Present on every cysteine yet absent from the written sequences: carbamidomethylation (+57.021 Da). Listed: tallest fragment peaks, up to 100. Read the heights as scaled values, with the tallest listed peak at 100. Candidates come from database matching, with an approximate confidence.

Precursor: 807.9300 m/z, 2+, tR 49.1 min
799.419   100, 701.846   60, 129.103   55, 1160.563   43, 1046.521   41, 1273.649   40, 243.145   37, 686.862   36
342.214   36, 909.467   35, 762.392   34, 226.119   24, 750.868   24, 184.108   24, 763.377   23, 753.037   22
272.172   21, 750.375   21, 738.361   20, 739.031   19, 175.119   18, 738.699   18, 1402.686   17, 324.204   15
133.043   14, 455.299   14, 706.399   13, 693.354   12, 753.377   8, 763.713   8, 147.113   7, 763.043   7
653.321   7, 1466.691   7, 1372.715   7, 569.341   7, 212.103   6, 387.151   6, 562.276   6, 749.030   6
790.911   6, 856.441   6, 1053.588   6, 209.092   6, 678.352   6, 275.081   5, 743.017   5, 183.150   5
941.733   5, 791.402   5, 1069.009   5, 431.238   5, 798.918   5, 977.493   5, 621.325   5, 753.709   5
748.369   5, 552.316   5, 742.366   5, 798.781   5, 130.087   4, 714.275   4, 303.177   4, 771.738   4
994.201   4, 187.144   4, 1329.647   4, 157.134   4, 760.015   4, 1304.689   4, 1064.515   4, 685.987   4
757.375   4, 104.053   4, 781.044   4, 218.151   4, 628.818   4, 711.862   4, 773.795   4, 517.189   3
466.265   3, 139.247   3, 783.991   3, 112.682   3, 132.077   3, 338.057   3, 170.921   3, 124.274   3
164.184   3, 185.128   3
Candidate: NKVLNHFSIMQQR (confidence 99%)
Elemental formula: C70H115N23O19S
Mass error: -0.4 ppm
Protein match: General transcription factor IIF subunit 1 (GTF2F1, P35269)
Protein positions: 168-180
Taxon: Homo sapiens
Measured neutral mass: 1613.845 Da
Stretches of unproven order: N1-K2, S8-I9
Peak assignments: 799.419 prec-NH3^2+ | 1160.563 y9 | 1046.521 y8 | 1273.649 y10 | 243.145 b2 | 686.862 y11^2+ | 342.214 b3 | 909.467 y7 | 762.392 y6 | 226.119 b2-NH3 | 175.119 y1 | 324.204 b3-H2O | 455.299 b4 | 706.399 b6 | 1372.715 y11 | 569.341 b5 | 562.276 y4 | 1053.588 b9 | 678.352 y11-NH3^2+ | 431.238 y3 | 798.918 prec-H2O^2+ | 552.316 b5-NH3 | 303.177 y2 | 104.053 immonium M | 628.818 y10-NH3^2+

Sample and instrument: The sample was obtained from Homo sapiens. The sample: strain: K562; material: cytoplasmic fraction; extract: total protein; method: nanoLC-MS/MS Q Exactive Plus, data-dependent; fraction: unfractionated. Proteolysis: trypsin. Dissociation method: HCD.